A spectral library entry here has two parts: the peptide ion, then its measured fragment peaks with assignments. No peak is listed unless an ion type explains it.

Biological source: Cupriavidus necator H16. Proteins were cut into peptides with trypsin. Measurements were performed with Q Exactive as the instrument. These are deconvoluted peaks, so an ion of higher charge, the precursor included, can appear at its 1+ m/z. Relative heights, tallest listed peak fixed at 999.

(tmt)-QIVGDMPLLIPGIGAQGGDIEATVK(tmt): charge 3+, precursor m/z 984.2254
101.0720	48	immonium Q
102.0560	33	immonium E
104.0537	105	immonium M
143.1190	27	internal GI-28
155.0822	172	internal PG
171.1139	29	internal GI
172.1093	24	internal AQ-28
183.1501	96	internal PL-28
200.1040	29	internal AQ
201.1246	37	internal TV
211.1454	69	internal PL
228.1355	30	internal GIG
229.1020	21	internal MP
230.1713	282	intact tag
268.1667	87	internal IPG
314.1488	28	internal GAQG
324.2293	65	internal PLL
325.1885	73	internal PGIG
330.2360	34	a(1)
358.2312	91	b(1)
376.2772	379	y(1)
396.2267	68	internal PGIGA
443.3196	23	a(2)
471.3148	169	b(2)
475.3457	152	y(2)
524.2847	54	internal PGIGAQ
570.3837	140	b(3)
576.3937	159	y(3)
627.4006	28	b(4)
647.4303	188	y(4)
742.4319	769	b(5)
758.4597	27	y(5)-18
776.4736	190	y(5)
873.4725	999	b(6)
889.5580	116	y(6)
970.5237	169	b(7)
1061.5995	59	y(8)
1083.6100	481	b(8)
1118.6300	205	y(9)
1168.6946	38	a(9)
1196.6957	328	b(9)
1246.6809	69	y(10)
1309.7747	222	b(10)
1317.7137	25	y(11)
1374.7422	69	y(12)
1624.8733	32	y(15)-17
1641.9025	488	y(15)
Chance of being right: 0.99

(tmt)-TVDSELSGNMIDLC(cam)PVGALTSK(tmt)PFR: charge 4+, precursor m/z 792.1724
102.0560	93	immonium E
104.0539	84	immonium M
112.0879	36	immonium R-17
120.0817	242	immonium F
133.0438	115	immonium C(cam)
145.0616	37	internal SG
158.0934	28	y(1)-17
169.1346	97	internal PV-28
172.0727	36	internal GN
175.1199	178	y(1)
183.1142	39	internal LS-18
197.1297	38	internal PV
201.1244	90	internal LS
217.1370	41	internal MI-28
228.1357	29	internal VGA
229.1199	69	internal ID
230.1716	238	intact tag
243.1355	25	internal EL
245.1317	26	internal MI
246.0922	26	internal NM
254.1512	67	internal PVG
259.1060	107	internal SGN
303.1145	24	internal GNM
325.1889	34	internal PVGA
331.2196	31	b(1)
357.1608	35	internal C(cam)PV
360.1586	48	internal MID
419.2423	49	y(3)
430.2902	41	b(2)
545.3155	136	b(3)
632.3491	45	b(4)
733.3961	76	a(5)
743.3799	61	b(5)-18
761.3903	486	b(5)
846.4839	40	a(6)
863.5283	29	y(5)
874.4746	261	b(6)
943.4996	130	b(7)-18
961.5074	155	b(7)
964.5778	57	y(6)
1000.5129	72	b(8)-18
1018.5269	54	b(8)
1077.6625	30	y(7)
1132.5712	226	b(9)
1148.6952	35	y(8)
1205.7236	262	y(9)
1245.5995	24	b(10)-18
1263.6061	43	b(10)
1304.7948	74	y(10)
1401.8461	999	y(11)
1561.8776	250	y(12)
1674.9606	147	y(13)
1789.9880	358	y(14)
1903.0717	186	y(15)
Chance of being right: 0.99